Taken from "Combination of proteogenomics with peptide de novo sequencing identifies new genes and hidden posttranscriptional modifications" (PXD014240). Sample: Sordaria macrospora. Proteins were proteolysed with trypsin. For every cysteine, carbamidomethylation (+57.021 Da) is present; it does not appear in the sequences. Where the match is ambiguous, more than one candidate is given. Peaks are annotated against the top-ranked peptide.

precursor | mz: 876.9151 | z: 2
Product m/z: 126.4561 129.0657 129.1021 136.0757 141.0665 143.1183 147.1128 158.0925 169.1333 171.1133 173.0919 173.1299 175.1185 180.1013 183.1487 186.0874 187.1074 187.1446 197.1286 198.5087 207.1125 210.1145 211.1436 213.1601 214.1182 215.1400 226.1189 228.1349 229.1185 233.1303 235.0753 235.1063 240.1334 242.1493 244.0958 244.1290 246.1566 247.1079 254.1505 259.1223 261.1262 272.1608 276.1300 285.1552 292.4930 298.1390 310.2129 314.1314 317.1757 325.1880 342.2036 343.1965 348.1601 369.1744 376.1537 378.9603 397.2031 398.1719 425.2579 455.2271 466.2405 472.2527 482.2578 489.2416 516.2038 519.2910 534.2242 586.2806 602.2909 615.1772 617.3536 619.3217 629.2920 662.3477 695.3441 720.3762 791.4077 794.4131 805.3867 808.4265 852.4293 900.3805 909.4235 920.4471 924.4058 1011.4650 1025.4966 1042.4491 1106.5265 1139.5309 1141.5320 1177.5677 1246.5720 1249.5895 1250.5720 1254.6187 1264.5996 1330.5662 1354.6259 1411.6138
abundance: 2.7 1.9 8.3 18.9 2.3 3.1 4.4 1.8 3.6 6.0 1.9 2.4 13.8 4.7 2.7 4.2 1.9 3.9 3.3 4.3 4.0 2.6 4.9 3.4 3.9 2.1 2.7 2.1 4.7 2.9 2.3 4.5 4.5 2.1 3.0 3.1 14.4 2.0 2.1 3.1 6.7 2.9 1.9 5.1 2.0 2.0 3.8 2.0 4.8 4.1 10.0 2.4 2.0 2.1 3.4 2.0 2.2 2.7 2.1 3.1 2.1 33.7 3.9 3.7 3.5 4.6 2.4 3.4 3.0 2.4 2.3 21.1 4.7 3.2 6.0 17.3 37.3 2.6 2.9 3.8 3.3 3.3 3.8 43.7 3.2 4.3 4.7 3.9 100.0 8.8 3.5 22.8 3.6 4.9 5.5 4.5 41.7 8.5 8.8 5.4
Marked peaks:
175.1185 y1
246.1566 y2
472.2527 y4
619.3217 y5
720.3762 y6
791.4077 y7
920.4471 y8
1106.5265 y9
1177.5677 y10
1264.5996 y11
229.1185 b2
342.2036 b3
489.2416 b4
158.0925 y1-NH3
455.2271 y4-NH3
602.2909 y5-NH3
629.2920 b6-H2O
173.0919 AT internal
233.1303 LM(+15.99)-CO internal
235.0753 M(+15.99)S internal
261.1262 LM(+15.99) internal
298.1390 PEA internal
348.1601 LM(+15.99)S internal
376.1537 DLM(+15.99) internal
Peptide matches:
#1 LDLM(+15.99)SAWEATFPEAR - confident
PTMs: oxidation on M4; Elemental formula: C78H117N19O25S; Mass error: -1.8 ppm; Matched intensity: 58%; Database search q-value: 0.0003; Source protein: Amidase domain-containing protein (SMACR_07005, A0A8S8ZT19); Termini: one end was not made by the enzyme; Order not shown by the fragments: L1-D2, P12-E13